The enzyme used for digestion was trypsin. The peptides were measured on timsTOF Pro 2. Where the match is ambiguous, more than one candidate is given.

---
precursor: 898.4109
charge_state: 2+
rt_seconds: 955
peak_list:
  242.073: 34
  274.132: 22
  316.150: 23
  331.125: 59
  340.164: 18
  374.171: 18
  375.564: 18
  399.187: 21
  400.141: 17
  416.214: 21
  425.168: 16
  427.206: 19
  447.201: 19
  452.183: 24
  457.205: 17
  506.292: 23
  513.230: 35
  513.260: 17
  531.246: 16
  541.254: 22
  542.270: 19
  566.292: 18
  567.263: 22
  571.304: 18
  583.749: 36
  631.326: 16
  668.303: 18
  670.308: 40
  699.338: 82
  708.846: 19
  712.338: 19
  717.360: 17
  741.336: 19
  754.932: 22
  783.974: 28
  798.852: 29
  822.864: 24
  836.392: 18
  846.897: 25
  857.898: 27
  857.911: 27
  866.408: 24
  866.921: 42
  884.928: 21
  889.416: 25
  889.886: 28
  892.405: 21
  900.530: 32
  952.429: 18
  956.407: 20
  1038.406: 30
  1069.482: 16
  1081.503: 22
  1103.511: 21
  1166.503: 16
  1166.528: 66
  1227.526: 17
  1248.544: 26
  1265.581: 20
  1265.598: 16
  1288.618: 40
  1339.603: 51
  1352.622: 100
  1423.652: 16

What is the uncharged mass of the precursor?
1794.807 Da, from (m/z − 1.00728) × 2.

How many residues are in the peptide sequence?
Number of residues: 16.

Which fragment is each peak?
ion	m/z
y3	457.205
y5	699.338
y6	836.392
y9	1166.503
y10	1265.581
y11	1352.622
y12	1423.652
y12++	712.338
b3	316.150
b6	531.246
b13	1339.603
b13++	670.308
y10-NH3	1248.544
y11-CH4SO	1288.618
y11-NH3++	668.303
b6-H2O	513.230
p-CH4SO++	866.408
p-H2O++	889.416
p-NH3++	889.886
SEN internal	331.125

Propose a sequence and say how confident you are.
- SLDGASVSENHEIYM(ox)K	0.99

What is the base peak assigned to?
Ion y11 is the peak at m/z 1352.622: the last 11 residues (SVSENHEIYMK), charge 1+.

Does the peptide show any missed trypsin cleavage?
Missed sites: 0.

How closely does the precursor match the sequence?
Calculated m/z 898.4120 implies an error of -1.2 ppm.